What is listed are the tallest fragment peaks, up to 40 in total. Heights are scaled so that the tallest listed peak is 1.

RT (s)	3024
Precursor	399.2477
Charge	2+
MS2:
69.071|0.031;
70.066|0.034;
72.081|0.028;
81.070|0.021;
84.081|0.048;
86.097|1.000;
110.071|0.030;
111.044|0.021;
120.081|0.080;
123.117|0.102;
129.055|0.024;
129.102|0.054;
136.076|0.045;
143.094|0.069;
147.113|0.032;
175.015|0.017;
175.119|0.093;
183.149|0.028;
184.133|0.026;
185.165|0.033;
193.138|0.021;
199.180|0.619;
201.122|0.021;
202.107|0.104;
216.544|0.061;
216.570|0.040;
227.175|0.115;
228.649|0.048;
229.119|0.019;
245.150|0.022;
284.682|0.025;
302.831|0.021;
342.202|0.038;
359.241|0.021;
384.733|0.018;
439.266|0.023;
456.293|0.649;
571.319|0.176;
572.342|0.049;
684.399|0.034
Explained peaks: 175.12 (y1+) | 359.24 (y3+) | 456.29 (y4+) | 228.65 (y4++) | 571.32 (y5+) | 684.40 (y6+) | 227.18 (b2+) | 342.20 (b3+) | 439.27 (y4-NH3+) | 199.18 (a2+) | 201.12 (internal-ID-CO) | 229.12 (internal-ID) | 70.07 (imm. P) | 86.10 (imm. L/I)
Best candidate: IIDPLAR 98%
From protein: Inactive rhomboid protein 1 (Rhbdf1, Q6PIX5)
Location: 155-161
Taxon: Mus musculus

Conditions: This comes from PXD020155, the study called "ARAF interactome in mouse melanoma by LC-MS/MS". Organism of origin: Mus musculus. Recorded for this sample: strain: NRAS-mutated mouse melanoma cells; material: cultured melanoma cells; medium: HAM F-12 with 10% fetal bovine serum; extract: anti-ARAF immunoprecipitation, on-bead tryptic digest. Peptides were generated by digestion with trypsin. Instrument = Q Exactive HF-X; fragmentation = HCD.